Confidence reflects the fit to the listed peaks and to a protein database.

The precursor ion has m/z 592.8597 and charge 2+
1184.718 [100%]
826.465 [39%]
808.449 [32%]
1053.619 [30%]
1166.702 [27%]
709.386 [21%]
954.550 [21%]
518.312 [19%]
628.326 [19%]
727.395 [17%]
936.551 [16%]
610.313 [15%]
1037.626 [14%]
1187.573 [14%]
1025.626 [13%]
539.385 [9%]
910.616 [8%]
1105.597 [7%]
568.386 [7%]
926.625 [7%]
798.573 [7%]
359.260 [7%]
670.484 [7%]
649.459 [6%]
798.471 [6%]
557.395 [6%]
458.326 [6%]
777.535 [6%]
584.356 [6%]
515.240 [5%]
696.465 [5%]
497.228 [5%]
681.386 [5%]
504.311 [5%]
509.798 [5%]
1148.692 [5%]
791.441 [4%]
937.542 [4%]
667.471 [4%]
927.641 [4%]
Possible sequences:
1) EEQKIVVKVL | very strong, 99%
Modifications: none
Calculated mass: 1183.7176 Da
Error: -10.8 ppm
Matched intensity: 76%
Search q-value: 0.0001
Species: Homo sapiens
Stretches of unproven order: none
Fragment annotation:
1184.718  p
826.465  b(7)
808.449  b(7)-H2O
1053.619  b(9)
709.386  b(6)-H2O
954.550  b(8)
518.312  b(9)-H2O^2
628.326  b(5)
727.395  b(6)
936.551  b(8)-H2O
610.313  b(5)-H2O
1025.626  a(9)
926.625  y(8)
798.573  y(7)
359.260  y(3)
670.484  y(6)
798.471  a(7)
557.395  y(5)
458.326  y(4)
584.356  p-NH3^2
515.240  b(4)
497.228  b(4)-H2O
937.542  b(8)-NH3
927.641  y(8) M+1

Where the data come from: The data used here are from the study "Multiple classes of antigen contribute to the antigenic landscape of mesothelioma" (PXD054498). Source organism: Homo sapiens. Conditions of this sample: material: pleural effusion cells; clinical group: epithelioid malignant pleural mesothelioma; extract: HLA class I peptides (W6/32 immunoprecipitation). These are peptides measured without any protease digest. For these measurements the instrument was Bruker Daltonics timsTOF series.